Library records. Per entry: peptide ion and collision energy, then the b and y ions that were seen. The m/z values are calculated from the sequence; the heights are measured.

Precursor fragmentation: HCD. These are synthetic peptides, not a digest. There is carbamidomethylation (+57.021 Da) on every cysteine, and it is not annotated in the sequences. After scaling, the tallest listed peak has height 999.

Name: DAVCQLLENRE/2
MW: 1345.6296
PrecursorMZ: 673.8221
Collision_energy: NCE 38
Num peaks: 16
148.060 30 y1
187.071 879 b2
286.140 350 b3
304.162 150 y2
330.669 10 y5++
418.204 859 y3
446.170 60 b4
547.247 729 y4
574.229 30 b5
660.331 999 y5
687.313 20 b6
773.415 869 y6
901.474 539 y7
1043.483 30 b9
1061.504 849 y8
1160.573 80 y9

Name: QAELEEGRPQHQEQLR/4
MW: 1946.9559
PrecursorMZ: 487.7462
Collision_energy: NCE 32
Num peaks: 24
175.119 182 y1
200.103 61 b2
288.203 91 y2
337.185 76 y5++
405.714 166 y6++
416.262 227 y3
416.890 379 y10+++
425.874 76 b11+++
459.904 394 y11+++
502.918 379 y12+++
518.270 182 y8++
540.613 394 y13+++
545.304 575 y4
554.261 30 b14+++
583.627 61 y14+++
596.321 45 y9++
607.306 45 y15+++
624.831 696 y10++
638.307 30 b11++
673.363 515 y5
689.353 999 y11++
753.874 923 y12++
810.422 303 y6
1035.533 30 y8

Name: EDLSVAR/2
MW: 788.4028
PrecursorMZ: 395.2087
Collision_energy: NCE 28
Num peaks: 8
175.119 120 y1
245.077 120 b2
246.156 410 y2
273.174 40 y5++
345.224 390 y3
432.257 999 y4
545.341 320 y5
660.367 70 y6

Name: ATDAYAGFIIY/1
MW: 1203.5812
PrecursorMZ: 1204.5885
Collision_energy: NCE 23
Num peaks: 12
295.165 20 y2
359.156 20 b4
522.219 80 b5
555.318 20 y4
593.257 150 b6
612.339 20 y5
650.278 110 b7
683.376 80 y6
797.346 679 b8
846.440 40 y7
910.430 999 b9
1023.515 519 b10

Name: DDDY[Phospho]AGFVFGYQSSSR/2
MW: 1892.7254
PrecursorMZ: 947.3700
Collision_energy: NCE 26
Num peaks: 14
346.088 80 b3
436.215 200 y4
564.274 260 y5
589.118 160 b4
660.155 170 b5
717.176 160 b6
784.358 569 y7
864.245 230 b7
931.427 999 y8
963.313 80 b8
1030.495 579 y9
1177.564 180 y10
1234.585 539 y11
1305.622 220 y12

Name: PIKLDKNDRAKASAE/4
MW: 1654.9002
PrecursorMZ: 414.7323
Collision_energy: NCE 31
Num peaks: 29
148.060 999 y1
211.144 180 b2
219.098 150 y2
284.179 100 b5++
306.130 10 y3
339.239 40 b3
348.226 50 b6++
360.877 20 b9+++
363.860 20 y10+++
402.202 20 y11+++
427.254 50 b11+++
450.933 100 b12+++
452.323 40 b4
462.761 50 b8++
479.944 130 b13+++
481.239 110 y9++
482.595 260 y13+++
503.623 200 b14+++
520.290 280 y14+++
540.812 10 b9++
545.286 170 y10++
567.350 60 b5
576.330 20 b10++
602.799 110 y11++
640.378 70 b11++
659.341 320 y12++
675.896 50 b12++
719.412 20 b13++
723.389 90 y13++

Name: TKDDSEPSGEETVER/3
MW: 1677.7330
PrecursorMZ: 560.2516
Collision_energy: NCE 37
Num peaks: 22
175.119 519 y1
202.119 20 y3++
230.150 180 b2
252.642 30 y4++
304.162 380 y2
338.643 40 b6++
345.177 120 b3
403.230 390 y3
459.196 10 b9++
460.204 140 b4
502.238 280 y9++
504.278 969 y4
547.236 130 b5
633.320 999 y5
676.278 559 b6
762.363 280 y6
819.384 909 y7
860.363 40 b8
906.416 909 y8
917.385 130 b9
1003.469 230 y9
1046.427 40 b10